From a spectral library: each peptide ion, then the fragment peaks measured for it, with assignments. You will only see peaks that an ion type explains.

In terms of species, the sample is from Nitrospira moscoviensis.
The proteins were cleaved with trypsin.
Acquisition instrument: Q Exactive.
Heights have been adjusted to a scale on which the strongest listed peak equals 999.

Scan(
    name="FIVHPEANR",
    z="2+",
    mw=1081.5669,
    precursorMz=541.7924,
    mz_array=np.array([822.421,723.354,586.296,569.270,362.180,360.199,261.161,237.135,233.166,209.141,175.120,120.081,112.087,110.072,87.056,86.097]),
    intensity_array=np.array([106,112,548,50,64,53,159,179,308,73,228,371,48,999,44,471]),
    ann=["y7","y6","y5","y5-NH3","y6++","y3","b2","internal-VH","a2","internal-VH-CO","y1","imm F","imm R-NH3","imm H","imm N","imm L/I"]
)
Match confidence: very high

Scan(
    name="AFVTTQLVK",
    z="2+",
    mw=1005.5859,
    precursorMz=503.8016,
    mz_array=np.array([788.489,689.421,588.372,444.247,359.266,343.198,331.162,313.151,246.181,230.114,219.113,201.124,191.118,173.129,147.113,130.087,129.103,120.081,101.072,86.097,84.082,84.045,74.061,72.082]),
    intensity_array=np.array([151,209,87,98,70,55,89,67,68,85,486,76,972,47,129,76,197,999,139,382,113,71,83,461]),
    ann=["y7","y6","y5","internal-TTQL","y3","internal-TQL","internal-TTQ","internal-TTQ-H2O","y2","internal-TQ","b2","internal-VT","a2","internal-VT-CO","y1","y1-NH3","y1-H2O","imm F","imm Q","imm L/I","imm K-NH3","imm Q-NH3","imm T","imm V"]
)
Match confidence: very high